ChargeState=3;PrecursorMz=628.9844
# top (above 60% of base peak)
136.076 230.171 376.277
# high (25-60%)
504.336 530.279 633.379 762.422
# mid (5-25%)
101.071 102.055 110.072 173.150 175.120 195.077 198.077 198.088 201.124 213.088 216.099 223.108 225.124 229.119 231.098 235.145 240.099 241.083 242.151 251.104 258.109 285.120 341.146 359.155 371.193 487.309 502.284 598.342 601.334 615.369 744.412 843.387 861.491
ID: LQETSSQSYVEEQK[+229.1629]
Est. probability: 99%
Not ruled out: none in contention
PTMs: a TMT 6/10/11-plex tag on K14
Molecular formula: C77[13C]4H130N19[15N]O31
Error: -0.1 ppm
Protein match: Protein KRI1 homolog (KRI1, Q8N9T8)
Species: Homo sapiens
Neutral mass: 1883.931 Da
Order not fixed by the main ion series: L1-Q2, T4-Y9
Peaks accounted for: 101.071 (immonium Q); 102.055 (immonium E); 136.076 (immonium Y); 198.088 (SQ-H2O internal); 201.124 (VE-CO internal); 213.088 (ET-H2O internal); 216.099 (SQ internal); 223.108 (SY-CO internal); 225.124 (b_2-NH3); 229.119 (VE internal); 230.171 (intact tag); 231.098 (ET internal); 240.099 (QE-H2O internal); 242.151 (b_2); 251.104 (SY internal); 258.109 (QE internal); 341.146 (QET-H2O internal); 359.155 (QET internal); 371.193 (b_3); 376.277 (y_1); 487.309 (y_2-NH3); 504.336 (y_2); 615.369 (y_3-H2O); 633.379 (y_3); 744.412 (y_4-H2O); 762.422 (y_4); 843.387 (b_8-H2O); 861.491 (y_5)

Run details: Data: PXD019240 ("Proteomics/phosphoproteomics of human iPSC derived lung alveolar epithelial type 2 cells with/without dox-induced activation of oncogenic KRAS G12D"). Taxon: Homo sapiens. Proteolytic enzyme: trypsin. The instrument was Q Exactive HF-X. Peaks come from MaxQuant's processed lists, in which most multiply charged fragments are given as 1+.